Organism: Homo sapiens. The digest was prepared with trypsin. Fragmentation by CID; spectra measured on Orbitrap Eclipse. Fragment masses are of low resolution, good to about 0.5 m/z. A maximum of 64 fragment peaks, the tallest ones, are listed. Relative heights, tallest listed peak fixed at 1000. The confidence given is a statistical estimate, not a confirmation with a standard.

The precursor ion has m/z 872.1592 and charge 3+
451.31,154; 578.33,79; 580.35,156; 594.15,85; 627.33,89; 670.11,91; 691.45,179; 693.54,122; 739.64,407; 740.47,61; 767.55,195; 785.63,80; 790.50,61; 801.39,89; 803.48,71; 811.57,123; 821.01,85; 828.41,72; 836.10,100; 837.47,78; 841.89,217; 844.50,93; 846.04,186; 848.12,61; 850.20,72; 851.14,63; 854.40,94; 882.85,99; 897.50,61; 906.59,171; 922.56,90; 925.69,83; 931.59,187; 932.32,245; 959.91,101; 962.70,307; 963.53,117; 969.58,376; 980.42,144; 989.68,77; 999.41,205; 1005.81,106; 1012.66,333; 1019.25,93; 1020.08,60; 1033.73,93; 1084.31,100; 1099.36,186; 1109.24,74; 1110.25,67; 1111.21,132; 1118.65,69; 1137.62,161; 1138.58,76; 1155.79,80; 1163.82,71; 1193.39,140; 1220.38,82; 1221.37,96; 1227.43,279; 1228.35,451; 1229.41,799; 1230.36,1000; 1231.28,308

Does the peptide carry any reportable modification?
Affirmative: a TMTpro tag on the N-terminus, carbamidomethylation on C2, a TMTpro tag on K8 and carbamidomethylation on C14.

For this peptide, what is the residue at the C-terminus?
Arginine [R].

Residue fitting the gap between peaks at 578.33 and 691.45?
Gap: 113.12 | Match: leucine or isoleucine (L/I) | Residue mass: 113.08

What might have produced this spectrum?
(+304.21)-LC(+57.02)LPSFDK(+304.21)LELLEC(+57.02)IR
Confidence in the match: 99%
Could also be: -

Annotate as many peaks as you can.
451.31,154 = ?; 578.33,79 = b2; 580.35,156 = ?; 594.15,85 = ?; 627.33,89 = ?; 670.11,91 = ?; 691.45,179 = b3; 693.54,122 = ?; 739.64,407 = y9^2; 740.47,61 = ?; 767.55,195 = ?; 785.63,80 = ?; 790.50,61 = ?; 801.39,89 = ?; 803.48,71 = y6; 811.57,123 = ?; 821.01,85 = ?; 828.41,72 = ?; 836.10,100 = ?; 837.47,78 = ?; 841.89,217 = b9^2; 844.50,93 = ?; 846.04,186 = ?; 848.12,61 = ?; 850.20,72 = ?; 851.14,63 = ?; 854.40,94 = ?; 882.85,99 = ?; 897.50,61 = b10-H2O^2; 906.59,171 = b10^2; 922.56,90 = ?; 925.69,83 = ?; 931.59,187 = ?; 932.32,245 = y7; 959.91,101 = ?; 962.70,307 = y13^2; 963.53,117 = ?; 969.58,376 = ?; 980.42,144 = ?; 989.68,77 = ?; 999.41,205 = ?; 1005.81,106 = ?; 1012.66,333 = ?; 1019.25,93 = y14^2; 1020.08,60 = ?; 1033.73,93 = ?; 1084.31,100 = b13^2; 1099.36,186 = y15^2; 1109.24,74 = ?; 1110.25,67 = ?; 1111.21,132 = ?; 1118.65,69 = ?; 1137.62,161 = b7; 1138.58,76 = b7+i; 1155.79,80 = ?; 1163.82,71 = ?; 1193.39,140 = ?; 1220.38,82 = ?; 1221.37,96 = ?; 1227.43,279 = ?; 1228.35,451 = ?; 1229.41,799 = ?; 1230.36,1000 = ?; 1231.28,308 = ?